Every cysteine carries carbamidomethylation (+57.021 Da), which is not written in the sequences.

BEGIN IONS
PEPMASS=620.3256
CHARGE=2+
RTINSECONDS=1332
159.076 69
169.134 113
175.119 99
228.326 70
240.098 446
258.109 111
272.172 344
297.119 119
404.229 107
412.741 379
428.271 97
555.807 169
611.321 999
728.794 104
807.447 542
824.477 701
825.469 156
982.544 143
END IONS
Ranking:
* EQGTPVAERPR (confident, 99%)
Formula: C51H86N18O18
Backbone bonds with an ion: 6 of 10
Source protein: Ribosomal large subunit pseudouridine synthase B (rluB, Q9HZ55)
Position in protein: 328-338
Organism: Pseudomonas aeruginosa
Annotated peaks: 159.076: GT internal | 175.119: y(1) | 240.098: b(2)-H2O | 258.109: b(2) | 272.172: y(2) | 297.119: b(3)-H2O | 404.229: y(7)-NH3^2 | 412.741: y(7)^2 | 428.271: y(3) | 555.807: y(10)^2 | 611.321: precursor-H2O^2 | 807.447: y(7)-NH3 | 824.477: y(7) | 982.544: y(9)

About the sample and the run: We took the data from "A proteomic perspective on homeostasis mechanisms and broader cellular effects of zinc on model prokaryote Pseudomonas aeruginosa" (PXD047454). Sample source (organism): Pseudomonas aeruginosa PAO1. Sample details: material: cells; medium: M9 minimal medium; time: 16 h (mid-log phase). Cleavage enzyme: trypsin. The experiment used Q Exactive as its mass spectrometer.